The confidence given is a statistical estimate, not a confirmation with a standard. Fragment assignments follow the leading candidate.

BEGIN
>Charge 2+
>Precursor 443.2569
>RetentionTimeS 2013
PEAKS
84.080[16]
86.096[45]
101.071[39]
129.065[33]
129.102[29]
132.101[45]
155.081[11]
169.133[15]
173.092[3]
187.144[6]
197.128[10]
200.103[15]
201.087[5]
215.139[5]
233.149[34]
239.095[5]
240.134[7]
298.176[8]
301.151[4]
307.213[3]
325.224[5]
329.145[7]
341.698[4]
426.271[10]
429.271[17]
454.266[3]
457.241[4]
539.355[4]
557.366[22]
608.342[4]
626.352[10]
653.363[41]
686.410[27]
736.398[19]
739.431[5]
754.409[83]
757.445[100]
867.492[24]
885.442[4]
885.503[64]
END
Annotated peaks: 84.080 is Imm-K-NH3; 86.096 is Imm-L/I; 101.071 is a2; 129.065 is b2; 132.101 is y1; 169.133 is int(PV-CO); 173.092 is int(AE-CO); 197.128 is int(PV); 200.103 is b3; 201.087 is int(AE); 215.139 is y2-H2O; 233.149 is y2; 298.176 is int(PVT); 301.151 is a4; 325.224 is int(KPV); 329.145 is b4; 426.271 is int(KPVT); 429.271 is y4; 454.266 is int(EKPV); 457.241 is b5; 539.355 is y5-H2O; 557.366 is y5; 653.363 is b7; 686.410 is y6; 736.398 is b8-H2O; 739.431 is y7-H2O; 754.409 is b8; 757.445 is y7; 885.503 is parent
Top candidate: GAAEKPVTI
Estimated confidence: 0.99
Mods: none
Formula: C39H68N10O13
Theoretical neutral mass: 884.4967 Da
Bonds covered: 6 of 8
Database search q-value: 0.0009
Species: Homo sapiens
Precursor neutral mass: 884.499 Da

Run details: The origin of the sample is Homo sapiens. No protease was added before measurement. The experiment used Orbitrap Fusion as its mass spectrometer.